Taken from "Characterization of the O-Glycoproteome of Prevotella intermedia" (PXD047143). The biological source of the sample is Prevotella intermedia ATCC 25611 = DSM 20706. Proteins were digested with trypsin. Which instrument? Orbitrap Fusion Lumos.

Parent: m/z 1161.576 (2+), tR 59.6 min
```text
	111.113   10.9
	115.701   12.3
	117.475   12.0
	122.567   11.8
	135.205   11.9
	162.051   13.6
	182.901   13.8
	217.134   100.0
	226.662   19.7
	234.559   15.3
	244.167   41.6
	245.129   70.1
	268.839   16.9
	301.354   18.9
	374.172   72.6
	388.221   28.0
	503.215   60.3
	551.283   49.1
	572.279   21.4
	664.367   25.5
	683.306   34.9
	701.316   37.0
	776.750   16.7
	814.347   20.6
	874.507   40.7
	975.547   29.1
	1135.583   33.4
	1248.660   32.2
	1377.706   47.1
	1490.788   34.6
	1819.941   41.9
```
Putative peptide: [Delta:H(2)C(2)]-AFEEPTMLELC[Carbamidomethyl]TPIIYGSPK, probable, 90%
Matched intensity: 83% | Bonds covered: 14 of 19 | Measured neutral mass: 2321.137 Da
Annotated peaks: 217.134 a2; 244.167 y2; 245.129 b2; 374.172 b3; 388.221 y4; 503.215 b4; 551.283 y5; 572.279 int. PTMLE; 664.367 y6; 683.306 b6-H2O; 701.316 b6; 814.347 b7-H2O; 874.507 y8; 975.547 y9; 1135.583 y10; 1248.660 y11; 1377.706 y12; 1490.788 y13; 1819.941 y16